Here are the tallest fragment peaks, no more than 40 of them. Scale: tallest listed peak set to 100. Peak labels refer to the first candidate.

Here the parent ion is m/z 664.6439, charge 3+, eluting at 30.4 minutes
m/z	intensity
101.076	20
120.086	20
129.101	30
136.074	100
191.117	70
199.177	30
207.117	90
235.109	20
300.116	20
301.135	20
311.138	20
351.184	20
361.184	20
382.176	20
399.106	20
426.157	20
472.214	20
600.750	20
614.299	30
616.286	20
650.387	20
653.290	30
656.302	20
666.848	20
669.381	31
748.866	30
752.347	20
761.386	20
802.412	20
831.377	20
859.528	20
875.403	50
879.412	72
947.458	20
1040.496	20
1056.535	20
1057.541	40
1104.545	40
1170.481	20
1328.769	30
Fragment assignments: 136.074 (Y immonium), 235.109 (b2), 382.176 (b3), 614.299 (y4), 616.286 (b11(2+)), 875.403 (y7), 879.412 (y14(2+)), 1104.545 (y9)
Call: AYFDYLDKTGGFFYER
Confidence in the match: very likely
Mods: none | Formula: C96H126N20O27 | Theoretical neutral mass: 1990.9101 Da | Matched intensity: 30% | Bonds covered: 6 of 15 | Residues the ladder does not order: A1-Y2, D4-D7, K8-T9, F13-R16

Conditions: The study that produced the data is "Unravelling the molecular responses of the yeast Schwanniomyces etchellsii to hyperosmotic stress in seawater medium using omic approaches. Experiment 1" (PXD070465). Proteolytic enzyme: trypsin. Instrument used: TripleTOF 6600+.